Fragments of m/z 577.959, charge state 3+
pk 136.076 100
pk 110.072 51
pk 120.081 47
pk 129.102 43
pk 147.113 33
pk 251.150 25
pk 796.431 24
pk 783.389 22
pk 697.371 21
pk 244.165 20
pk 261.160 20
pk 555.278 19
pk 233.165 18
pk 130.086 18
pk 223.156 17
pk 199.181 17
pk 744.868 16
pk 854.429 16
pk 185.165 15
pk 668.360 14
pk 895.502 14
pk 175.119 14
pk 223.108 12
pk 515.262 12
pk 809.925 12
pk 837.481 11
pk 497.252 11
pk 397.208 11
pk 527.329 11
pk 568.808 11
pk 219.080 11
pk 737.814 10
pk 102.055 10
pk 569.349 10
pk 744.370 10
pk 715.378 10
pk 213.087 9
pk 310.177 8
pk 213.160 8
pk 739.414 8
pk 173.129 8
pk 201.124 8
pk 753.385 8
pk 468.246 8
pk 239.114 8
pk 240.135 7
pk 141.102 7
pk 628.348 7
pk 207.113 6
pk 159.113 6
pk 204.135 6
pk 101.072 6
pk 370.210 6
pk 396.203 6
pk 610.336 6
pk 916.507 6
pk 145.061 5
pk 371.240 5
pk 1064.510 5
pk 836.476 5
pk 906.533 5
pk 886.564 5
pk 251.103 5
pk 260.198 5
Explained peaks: y1 +K 147.113; y2 +Y 310.177; y3 +S 397.208; y4 +A 468.246; y5 +S 555.278; y6 +L 668.360; y7 +D 783.389; y8 +A 854.429; b2 +HI 251.150; b4 +YT 515.262; b5 +L 628.348; b6 +S 715.378; b9 +YAD 1064.510; y1-H2O 129.102; y1-NH3 130.086; b3-H2O 396.203; b4-H2O 497.252; b5-H2O 610.336; b6-H2O 697.371; a2 223.156; internal LS-CO 173.129; internal LS 201.124; internal SY-CO 223.108; internal SY 251.103; imm. H 110.072; imm. Y 136.076
Best candidate: HIYTLSYADLSASYK, probability 99%
Modifications: none
Molecular formula: C80H118N18O25
Monoisotopic mass: 1730.8516 Da
Share of listed intensity explained: 54%
Bonds covered: 12 of 14

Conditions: Digestion was done with trypsin. The peptides were measured on Q Exactive HF-X.